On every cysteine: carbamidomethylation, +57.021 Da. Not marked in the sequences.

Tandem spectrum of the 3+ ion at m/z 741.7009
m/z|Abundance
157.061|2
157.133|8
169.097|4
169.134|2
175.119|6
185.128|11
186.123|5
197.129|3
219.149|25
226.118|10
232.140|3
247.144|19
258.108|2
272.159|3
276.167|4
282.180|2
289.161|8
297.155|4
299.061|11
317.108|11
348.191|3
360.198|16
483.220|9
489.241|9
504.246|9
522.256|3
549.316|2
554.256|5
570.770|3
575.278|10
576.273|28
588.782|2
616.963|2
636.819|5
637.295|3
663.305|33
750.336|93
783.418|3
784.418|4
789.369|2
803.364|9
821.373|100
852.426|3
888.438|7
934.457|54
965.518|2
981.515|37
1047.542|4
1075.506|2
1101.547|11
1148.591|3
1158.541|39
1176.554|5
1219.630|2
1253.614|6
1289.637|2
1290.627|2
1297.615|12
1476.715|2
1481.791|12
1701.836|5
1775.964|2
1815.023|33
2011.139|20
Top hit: FTSSPQAREATLLASSSEAGGR 0.99
Formula: C92H151N29O35 | Intensity explained: 61% | Cleavages seen: 13 of 21 | Protein: DNA-directed RNA polymerase I subunit RPA34 (Polr1g, Q76KJ5) | Neutral mass: 2222.081 Da | Order not shown by the fragments: F1-E9
Labelled peaks:
* 157.133 = int LA-CO
* 175.119 = y1
* 185.128 = int LA
* 226.118 = int PQ
* 232.140 = y2
* 258.108 = int EAG
* 272.159 = int LAS
* 289.161 = y3
* 297.155 = int PQA
* 360.198 = y4
* 489.241 = y5
* 576.273 = y6
* 588.782 = b11^2
* 636.819 = b12-NH3^2
* 663.305 = y7
* 750.336 = y8
* 803.364 = y9-H2O
* 821.373 = y9
* 934.457 = y10
* 1047.542 = y11
* 1075.506 = b10
* 1148.591 = y12
* 1158.541 = b11-H2O
* 1176.554 = b11
* 1219.630 = y13
* 1289.637 = b12

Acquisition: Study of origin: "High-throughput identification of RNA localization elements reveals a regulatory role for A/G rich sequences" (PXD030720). Sample: Mus musculus. Recorded for this sample: material: RNA pull-down eluate from differentiated neuronal cell lysate; extract: desthiobiotinylated RNA affinity purification. The enzyme used for digestion was trypsin. Instrument = Q Exactive HF. Multiply charged fragments may be listed at their singly charged m/z, since the data were charge-deconvoluted.